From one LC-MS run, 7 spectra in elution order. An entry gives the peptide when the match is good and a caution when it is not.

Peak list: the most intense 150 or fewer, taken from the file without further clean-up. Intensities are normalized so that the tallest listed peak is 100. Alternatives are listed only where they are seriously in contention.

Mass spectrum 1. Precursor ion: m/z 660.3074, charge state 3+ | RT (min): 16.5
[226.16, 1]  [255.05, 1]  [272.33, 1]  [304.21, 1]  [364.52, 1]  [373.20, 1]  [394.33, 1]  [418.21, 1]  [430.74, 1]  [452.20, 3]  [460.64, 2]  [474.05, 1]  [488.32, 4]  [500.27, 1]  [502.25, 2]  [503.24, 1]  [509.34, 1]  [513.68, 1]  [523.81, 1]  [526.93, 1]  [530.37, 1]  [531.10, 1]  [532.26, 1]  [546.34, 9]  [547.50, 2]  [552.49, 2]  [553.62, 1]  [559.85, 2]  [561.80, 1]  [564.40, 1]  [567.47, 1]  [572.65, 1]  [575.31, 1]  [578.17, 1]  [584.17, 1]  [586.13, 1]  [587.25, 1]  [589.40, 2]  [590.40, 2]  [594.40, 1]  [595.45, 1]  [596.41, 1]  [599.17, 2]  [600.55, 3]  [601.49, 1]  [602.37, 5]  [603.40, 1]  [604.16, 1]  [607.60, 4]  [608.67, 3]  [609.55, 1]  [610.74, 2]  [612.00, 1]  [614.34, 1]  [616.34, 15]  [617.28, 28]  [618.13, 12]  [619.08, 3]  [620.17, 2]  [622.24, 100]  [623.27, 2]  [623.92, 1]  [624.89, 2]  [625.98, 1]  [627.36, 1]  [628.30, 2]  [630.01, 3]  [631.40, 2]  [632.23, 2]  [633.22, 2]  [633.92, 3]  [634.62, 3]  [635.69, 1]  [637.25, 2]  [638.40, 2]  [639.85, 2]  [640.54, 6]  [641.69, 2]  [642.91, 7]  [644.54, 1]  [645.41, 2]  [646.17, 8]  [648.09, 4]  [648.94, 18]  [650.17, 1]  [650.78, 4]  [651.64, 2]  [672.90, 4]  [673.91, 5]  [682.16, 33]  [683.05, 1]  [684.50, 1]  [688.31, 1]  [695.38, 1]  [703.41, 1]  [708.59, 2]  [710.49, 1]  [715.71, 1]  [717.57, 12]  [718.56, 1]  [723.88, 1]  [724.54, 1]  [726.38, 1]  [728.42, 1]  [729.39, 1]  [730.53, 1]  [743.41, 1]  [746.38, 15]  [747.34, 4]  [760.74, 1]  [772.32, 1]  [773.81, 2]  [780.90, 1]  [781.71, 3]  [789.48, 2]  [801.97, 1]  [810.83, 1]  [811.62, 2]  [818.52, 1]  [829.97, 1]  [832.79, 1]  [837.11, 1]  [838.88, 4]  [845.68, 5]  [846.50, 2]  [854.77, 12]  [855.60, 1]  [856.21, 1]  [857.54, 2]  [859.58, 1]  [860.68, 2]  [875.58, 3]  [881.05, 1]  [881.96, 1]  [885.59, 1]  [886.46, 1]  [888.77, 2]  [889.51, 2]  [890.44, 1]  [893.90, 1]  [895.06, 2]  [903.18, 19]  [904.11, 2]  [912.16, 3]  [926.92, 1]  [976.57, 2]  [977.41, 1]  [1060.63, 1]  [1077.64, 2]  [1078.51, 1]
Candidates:
* AEPHTASSHDAEEDELLK, very weak, 20%
* C(+57.02)PEVRM(+15.99)GEKQEGHEFK with an M+2 precursor, very weak, 15%
* C(+57.02)P(+15.99)EVRMGEKQEGHEFK with an M+2 precursor, very weak, 5%
* anything else, weak, 60%
Peak assignments (top candidate): 617.28 = y5 or b12(2+), 682.16 = b13(2+), 746.38 = y6, 747.34 = y6 isotope, 875.58 = y7

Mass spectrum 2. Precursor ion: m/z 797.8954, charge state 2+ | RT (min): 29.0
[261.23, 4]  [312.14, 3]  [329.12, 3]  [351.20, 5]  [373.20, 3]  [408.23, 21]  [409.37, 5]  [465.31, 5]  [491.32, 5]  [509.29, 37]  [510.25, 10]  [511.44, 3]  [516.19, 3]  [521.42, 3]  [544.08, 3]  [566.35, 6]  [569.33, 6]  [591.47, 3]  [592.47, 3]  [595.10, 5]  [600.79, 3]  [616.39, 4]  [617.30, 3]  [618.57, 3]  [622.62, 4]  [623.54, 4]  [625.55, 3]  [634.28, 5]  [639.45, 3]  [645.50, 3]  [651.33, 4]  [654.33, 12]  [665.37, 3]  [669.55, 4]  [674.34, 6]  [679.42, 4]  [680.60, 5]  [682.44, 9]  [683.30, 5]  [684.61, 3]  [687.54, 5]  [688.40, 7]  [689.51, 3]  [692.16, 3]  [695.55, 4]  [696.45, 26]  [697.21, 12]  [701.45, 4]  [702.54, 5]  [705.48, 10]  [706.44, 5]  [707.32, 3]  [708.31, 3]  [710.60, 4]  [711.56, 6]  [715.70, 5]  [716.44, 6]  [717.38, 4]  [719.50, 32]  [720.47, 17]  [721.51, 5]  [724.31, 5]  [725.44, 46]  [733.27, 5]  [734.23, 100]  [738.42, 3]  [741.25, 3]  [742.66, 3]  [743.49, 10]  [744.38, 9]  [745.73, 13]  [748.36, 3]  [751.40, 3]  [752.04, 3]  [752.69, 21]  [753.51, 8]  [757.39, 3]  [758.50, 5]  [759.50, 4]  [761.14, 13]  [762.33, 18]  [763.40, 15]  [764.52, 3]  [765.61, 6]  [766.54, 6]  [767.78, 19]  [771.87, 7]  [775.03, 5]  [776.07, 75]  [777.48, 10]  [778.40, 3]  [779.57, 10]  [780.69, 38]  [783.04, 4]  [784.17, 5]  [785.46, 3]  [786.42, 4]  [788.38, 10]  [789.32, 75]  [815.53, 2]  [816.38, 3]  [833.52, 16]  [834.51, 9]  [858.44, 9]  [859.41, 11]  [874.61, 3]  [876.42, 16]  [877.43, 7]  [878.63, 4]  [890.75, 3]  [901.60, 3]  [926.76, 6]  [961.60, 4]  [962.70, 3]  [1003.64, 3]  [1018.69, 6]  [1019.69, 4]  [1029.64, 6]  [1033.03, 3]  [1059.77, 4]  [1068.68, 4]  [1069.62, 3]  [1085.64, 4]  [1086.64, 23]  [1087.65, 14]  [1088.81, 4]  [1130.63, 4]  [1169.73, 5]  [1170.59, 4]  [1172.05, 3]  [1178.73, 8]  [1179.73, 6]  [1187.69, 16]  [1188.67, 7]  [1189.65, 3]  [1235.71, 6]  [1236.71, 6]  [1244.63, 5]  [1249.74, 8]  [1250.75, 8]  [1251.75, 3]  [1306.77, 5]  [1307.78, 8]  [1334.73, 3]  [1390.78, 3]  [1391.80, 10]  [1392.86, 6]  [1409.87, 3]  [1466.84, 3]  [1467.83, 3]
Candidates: no reliable match

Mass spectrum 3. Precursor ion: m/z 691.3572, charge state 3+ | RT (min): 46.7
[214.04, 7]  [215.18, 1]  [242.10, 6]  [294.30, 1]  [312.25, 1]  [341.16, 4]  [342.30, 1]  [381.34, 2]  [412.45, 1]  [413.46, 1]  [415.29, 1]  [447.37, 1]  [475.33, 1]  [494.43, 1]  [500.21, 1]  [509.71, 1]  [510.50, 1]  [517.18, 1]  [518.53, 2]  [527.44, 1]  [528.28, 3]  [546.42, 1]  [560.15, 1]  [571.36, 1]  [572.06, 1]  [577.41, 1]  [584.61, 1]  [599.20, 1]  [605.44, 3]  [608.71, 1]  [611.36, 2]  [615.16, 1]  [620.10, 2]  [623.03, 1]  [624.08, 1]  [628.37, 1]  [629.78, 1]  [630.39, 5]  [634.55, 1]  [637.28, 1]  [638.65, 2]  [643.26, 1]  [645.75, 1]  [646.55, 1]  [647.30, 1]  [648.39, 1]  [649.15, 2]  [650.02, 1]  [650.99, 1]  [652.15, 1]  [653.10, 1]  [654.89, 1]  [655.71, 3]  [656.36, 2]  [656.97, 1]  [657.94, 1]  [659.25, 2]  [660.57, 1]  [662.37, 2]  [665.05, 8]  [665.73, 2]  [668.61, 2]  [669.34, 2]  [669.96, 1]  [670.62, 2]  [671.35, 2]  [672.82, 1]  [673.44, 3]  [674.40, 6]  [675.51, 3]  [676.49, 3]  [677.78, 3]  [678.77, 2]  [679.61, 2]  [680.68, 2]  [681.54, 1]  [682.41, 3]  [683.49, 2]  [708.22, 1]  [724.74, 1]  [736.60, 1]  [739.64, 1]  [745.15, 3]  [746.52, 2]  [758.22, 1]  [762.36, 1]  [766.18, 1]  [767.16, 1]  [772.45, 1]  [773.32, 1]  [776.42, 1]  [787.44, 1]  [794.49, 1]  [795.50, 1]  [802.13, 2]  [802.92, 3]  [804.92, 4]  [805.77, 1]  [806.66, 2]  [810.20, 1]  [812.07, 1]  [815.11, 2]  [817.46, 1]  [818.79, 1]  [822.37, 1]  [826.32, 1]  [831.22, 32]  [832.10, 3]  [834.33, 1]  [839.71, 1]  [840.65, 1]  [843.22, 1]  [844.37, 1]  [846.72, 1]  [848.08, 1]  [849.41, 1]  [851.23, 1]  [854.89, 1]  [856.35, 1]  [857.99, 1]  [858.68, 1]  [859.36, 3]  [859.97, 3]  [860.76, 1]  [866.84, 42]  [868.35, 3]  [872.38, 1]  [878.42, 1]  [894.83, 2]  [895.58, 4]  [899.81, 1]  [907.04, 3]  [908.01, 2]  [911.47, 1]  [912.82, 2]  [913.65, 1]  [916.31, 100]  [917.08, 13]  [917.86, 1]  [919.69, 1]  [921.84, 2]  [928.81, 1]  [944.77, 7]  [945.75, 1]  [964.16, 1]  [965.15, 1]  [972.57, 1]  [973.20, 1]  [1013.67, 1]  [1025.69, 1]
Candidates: unknown

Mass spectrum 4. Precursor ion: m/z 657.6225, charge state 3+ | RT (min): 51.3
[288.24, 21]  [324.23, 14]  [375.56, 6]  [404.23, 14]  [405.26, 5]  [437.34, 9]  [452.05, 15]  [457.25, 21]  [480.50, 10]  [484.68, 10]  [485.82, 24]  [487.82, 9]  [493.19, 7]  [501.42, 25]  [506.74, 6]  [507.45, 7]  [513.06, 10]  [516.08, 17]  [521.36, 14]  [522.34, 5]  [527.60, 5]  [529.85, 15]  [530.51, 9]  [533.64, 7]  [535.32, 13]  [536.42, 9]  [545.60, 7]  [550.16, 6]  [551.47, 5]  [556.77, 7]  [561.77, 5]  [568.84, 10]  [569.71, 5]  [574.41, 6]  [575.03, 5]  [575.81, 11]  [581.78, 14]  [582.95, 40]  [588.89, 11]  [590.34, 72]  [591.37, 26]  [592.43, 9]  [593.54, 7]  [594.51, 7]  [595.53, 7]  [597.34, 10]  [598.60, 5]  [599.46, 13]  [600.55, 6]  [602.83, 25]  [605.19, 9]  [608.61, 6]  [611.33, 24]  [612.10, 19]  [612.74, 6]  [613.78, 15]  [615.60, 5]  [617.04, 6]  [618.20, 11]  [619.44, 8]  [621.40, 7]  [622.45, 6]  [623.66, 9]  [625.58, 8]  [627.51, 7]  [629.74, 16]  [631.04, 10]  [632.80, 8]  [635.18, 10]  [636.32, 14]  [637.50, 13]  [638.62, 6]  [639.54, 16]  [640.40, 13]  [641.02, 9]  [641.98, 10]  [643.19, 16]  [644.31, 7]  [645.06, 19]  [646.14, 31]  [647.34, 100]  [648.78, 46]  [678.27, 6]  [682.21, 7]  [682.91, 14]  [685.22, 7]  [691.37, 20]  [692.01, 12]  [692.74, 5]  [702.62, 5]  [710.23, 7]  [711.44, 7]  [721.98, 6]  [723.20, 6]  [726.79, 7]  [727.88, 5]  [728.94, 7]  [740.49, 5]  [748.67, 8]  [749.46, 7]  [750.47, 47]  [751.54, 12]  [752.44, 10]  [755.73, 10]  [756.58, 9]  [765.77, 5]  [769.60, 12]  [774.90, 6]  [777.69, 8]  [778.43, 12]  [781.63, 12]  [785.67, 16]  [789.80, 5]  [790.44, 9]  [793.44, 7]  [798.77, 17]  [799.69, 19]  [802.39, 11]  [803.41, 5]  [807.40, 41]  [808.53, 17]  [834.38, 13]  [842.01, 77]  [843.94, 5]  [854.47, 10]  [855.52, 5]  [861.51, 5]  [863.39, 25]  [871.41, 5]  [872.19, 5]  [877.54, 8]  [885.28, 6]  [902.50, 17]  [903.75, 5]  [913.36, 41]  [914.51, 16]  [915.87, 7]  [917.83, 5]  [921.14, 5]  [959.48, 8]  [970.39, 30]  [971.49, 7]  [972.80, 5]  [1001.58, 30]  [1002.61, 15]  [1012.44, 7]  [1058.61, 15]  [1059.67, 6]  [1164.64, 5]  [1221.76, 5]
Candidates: none found

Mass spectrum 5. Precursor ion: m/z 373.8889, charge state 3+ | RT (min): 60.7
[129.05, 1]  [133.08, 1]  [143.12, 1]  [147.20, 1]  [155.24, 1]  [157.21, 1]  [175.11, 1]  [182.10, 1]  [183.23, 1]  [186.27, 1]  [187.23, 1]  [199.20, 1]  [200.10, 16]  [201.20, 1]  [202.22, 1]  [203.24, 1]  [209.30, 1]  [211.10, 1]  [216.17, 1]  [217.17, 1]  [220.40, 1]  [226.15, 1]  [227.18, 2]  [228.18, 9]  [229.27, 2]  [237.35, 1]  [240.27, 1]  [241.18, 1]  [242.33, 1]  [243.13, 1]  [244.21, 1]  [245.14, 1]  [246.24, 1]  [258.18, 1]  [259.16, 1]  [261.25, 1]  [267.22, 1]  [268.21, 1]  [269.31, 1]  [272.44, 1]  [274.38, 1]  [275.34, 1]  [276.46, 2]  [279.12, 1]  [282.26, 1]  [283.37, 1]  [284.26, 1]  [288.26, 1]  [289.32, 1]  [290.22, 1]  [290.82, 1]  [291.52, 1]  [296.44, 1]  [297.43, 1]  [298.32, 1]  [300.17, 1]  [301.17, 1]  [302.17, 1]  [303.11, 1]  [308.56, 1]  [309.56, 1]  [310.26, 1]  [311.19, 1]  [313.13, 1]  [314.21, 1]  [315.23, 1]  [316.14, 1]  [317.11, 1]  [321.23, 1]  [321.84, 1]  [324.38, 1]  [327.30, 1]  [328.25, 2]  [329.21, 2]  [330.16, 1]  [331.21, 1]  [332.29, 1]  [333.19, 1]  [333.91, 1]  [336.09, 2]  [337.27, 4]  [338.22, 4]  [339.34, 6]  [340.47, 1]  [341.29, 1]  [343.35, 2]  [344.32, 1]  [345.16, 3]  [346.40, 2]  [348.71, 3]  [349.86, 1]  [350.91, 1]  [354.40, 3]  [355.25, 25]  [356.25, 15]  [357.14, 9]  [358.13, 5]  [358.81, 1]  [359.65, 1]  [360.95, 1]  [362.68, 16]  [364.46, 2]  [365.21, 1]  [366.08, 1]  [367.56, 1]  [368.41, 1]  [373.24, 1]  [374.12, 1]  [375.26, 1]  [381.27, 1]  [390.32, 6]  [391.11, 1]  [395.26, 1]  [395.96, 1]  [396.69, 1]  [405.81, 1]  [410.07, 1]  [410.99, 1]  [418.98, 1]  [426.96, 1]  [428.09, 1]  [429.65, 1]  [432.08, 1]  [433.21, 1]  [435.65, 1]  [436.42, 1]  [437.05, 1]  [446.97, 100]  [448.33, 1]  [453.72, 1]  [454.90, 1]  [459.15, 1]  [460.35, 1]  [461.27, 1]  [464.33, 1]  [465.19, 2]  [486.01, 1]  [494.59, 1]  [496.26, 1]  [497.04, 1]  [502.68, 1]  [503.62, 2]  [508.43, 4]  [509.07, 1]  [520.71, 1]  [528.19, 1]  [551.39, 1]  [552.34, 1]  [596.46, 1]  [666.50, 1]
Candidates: unidentified

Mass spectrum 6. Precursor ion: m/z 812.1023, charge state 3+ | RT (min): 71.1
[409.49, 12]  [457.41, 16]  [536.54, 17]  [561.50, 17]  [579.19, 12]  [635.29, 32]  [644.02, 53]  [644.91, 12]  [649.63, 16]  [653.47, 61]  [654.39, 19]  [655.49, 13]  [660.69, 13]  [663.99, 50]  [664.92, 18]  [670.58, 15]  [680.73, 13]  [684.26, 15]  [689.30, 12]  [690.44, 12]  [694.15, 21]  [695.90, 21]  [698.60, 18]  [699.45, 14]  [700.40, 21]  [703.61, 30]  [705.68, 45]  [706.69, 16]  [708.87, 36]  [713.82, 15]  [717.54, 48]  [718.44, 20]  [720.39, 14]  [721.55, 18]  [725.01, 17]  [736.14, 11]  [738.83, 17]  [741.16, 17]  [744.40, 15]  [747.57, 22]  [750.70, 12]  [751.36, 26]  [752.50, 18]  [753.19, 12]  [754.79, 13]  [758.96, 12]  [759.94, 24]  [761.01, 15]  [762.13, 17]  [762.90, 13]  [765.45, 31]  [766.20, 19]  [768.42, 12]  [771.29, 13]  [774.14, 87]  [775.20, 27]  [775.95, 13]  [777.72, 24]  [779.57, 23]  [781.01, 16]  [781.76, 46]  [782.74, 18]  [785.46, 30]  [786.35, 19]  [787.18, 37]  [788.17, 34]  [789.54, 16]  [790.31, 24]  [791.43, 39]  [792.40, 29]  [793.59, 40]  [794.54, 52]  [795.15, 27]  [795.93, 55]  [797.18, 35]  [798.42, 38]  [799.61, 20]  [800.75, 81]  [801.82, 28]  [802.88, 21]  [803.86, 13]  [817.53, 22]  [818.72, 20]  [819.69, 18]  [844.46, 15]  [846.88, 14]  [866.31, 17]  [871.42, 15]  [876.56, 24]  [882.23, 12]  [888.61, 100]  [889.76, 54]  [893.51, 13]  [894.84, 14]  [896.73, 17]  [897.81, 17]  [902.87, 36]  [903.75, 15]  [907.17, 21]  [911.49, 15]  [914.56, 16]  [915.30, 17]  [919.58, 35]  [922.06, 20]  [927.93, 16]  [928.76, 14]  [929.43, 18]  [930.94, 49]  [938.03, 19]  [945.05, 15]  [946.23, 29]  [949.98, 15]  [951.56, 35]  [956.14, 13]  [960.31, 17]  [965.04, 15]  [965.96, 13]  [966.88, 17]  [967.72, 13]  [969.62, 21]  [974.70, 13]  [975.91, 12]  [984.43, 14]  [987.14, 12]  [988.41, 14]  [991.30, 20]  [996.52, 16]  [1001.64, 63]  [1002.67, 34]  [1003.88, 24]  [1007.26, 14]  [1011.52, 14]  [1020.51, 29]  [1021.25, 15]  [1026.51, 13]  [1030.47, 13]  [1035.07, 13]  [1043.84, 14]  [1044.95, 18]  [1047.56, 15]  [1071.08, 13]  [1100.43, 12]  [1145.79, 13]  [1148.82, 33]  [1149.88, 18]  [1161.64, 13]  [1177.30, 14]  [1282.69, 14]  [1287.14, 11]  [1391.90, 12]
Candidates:
* (+57.02)-GVSRPVKYVNEFLAPALC(+57.02)TQK, moderate, 70%
* anything else, very weak, 30%
Peak assignments: 457.41 = b4, 644.02 = b11(2+), 653.47 = b6, 654.39 = b6 isotope, 717.54 = b12(2+), 720.39 = y6, 774.14 = b13(2+), 781.76 = b7, 782.74 = b7 isotope, 817.53 = y7, 888.61 = y8, 889.76 = y8 isotope, 1001.64 = y9, 1002.67 = y9 isotope, 1043.84 = b9, 1148.82 = y10, 1149.88 = y10 isotope, 1391.90 = y12

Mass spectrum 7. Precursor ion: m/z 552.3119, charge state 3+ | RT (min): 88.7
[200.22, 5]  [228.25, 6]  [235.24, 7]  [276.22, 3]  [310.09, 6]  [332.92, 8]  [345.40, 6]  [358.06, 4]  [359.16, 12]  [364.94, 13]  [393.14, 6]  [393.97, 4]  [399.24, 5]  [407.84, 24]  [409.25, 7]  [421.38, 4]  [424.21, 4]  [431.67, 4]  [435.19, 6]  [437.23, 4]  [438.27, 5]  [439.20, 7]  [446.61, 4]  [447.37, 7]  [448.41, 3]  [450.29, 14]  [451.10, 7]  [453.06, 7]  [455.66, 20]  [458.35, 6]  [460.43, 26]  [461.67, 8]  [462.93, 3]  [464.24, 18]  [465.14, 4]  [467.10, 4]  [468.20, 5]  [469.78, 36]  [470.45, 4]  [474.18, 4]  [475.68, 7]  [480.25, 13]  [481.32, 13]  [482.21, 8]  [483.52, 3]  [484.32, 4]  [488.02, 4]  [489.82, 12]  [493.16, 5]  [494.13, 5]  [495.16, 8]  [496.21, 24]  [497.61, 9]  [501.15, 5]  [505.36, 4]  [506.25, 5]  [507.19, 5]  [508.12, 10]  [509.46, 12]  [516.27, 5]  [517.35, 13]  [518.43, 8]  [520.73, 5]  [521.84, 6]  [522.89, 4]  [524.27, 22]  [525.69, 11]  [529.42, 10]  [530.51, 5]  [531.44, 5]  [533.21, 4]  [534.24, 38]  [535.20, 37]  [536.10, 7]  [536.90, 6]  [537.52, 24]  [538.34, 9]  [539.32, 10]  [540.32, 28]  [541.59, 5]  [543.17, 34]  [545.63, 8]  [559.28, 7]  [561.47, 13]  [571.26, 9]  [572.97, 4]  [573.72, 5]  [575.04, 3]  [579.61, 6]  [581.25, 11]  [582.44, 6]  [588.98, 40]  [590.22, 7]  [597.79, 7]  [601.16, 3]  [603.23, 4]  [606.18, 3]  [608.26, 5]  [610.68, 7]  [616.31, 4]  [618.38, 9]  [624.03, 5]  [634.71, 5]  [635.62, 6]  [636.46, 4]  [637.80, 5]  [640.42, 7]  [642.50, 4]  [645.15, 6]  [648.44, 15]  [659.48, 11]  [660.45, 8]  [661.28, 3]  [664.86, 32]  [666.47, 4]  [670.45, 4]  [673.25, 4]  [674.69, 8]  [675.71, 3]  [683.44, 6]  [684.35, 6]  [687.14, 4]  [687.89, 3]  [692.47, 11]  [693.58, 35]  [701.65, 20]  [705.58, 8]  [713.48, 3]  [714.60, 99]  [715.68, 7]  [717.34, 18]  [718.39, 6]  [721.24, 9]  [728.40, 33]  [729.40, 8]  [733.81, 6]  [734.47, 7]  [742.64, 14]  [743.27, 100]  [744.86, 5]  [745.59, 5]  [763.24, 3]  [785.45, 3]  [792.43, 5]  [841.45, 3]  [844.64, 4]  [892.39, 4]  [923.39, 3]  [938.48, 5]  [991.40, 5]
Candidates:
* (+57.02)-GLVDKFPLFTAVYK, weak, 45%
* GLVDK(+57.02)FPLFTAVYK, very weak, 20%
* GLVD(+57.02)KFPLFTAVYK, very weak, 5%
* anything else, very weak, 30%
Peak assignments (top candidate): 359.16 = b6(2+), 364.94 = y6(2+), 407.84 = b7(2+), 409.25 = y3, 464.24 = b8(2+), 469.78 = y8(2+), 480.25 = y4, 543.17 = y9(2+), 581.25 = y5, 664.86 = y11(2+), 714.60 = y12(2+), 717.34 = b6, 718.39 = b6 isotope, 728.40 = y6, 729.40 = y6 isotope, 841.45 = y7, 938.48 = y8

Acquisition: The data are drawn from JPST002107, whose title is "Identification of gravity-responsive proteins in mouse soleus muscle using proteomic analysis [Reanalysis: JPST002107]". Derived from Mus musculus. Proteomic study of mouse soleus muscle under altered gravity (spaceflight, hypergravity and hindlimb unloading) to find gravity-responsive proteins linked to muscle and bone loss. Muscles from male C57BL/6J mice were analysed against matched controls, and soluble and insoluble protein fractions appear to have been measured separately. Sample conditions: strain: C57BL/6J; material: soleus muscle; treatment: hypergravity. The peptides come from proteins digested with trypsin. Tandem mass spectra were obtained on LTQ Orbitrap Elite. Fragments were measured at unit resolution, so match them within 0.5 m/z.